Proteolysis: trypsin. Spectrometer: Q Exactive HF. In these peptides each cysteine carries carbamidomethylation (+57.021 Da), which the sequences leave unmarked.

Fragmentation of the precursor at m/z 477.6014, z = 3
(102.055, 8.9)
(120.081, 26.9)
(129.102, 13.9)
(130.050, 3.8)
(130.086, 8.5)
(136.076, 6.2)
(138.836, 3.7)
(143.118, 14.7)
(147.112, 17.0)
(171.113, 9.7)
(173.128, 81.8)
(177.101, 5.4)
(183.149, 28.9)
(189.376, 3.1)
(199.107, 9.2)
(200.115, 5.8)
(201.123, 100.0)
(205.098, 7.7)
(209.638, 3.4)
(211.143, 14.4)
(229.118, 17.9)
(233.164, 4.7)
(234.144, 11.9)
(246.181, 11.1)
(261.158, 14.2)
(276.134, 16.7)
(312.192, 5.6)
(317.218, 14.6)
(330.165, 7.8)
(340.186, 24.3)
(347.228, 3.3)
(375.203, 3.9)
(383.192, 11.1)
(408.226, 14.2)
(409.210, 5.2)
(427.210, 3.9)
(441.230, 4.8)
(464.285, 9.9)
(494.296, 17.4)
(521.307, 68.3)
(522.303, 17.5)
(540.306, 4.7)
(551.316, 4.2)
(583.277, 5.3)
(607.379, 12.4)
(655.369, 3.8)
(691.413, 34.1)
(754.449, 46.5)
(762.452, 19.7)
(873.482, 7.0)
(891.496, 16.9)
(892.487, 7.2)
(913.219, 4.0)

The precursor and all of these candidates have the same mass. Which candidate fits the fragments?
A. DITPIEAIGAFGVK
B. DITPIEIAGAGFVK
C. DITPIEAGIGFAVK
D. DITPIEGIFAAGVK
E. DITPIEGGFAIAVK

(C)

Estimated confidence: secure
Fragment annotation: 147.112 = y1, 246.181 = y2, 317.218 = y3, 464.285 = y4, 521.307 = y5, 261.158 = y5²⁺, 691.413 = y7, 762.452 = y8, 891.496 = y9, 551.316 = y11²⁺, 229.118 = b2, 330.165 = b3, 540.306 = b5, 129.102 = y1-H2O, 130.086 = y1-NH3, 873.482 = y9-H2O, 409.210 = b4-H2O, 201.123 = a2, 143.118 = internal-GI-CO, 171.113 = internal-GI, 177.101 = internal-GF-CO, 183.149 = internal-PI-CO, 199.107 = internal-TP, 205.098 = internal-GF, 211.143 = internal-PI, 276.134 = internal-GFA, 312.192 = internal-ITP, 340.186 = internal-PIE, 375.203 = internal-GIGF, 102.055 = imm. E, 120.081 = imm. F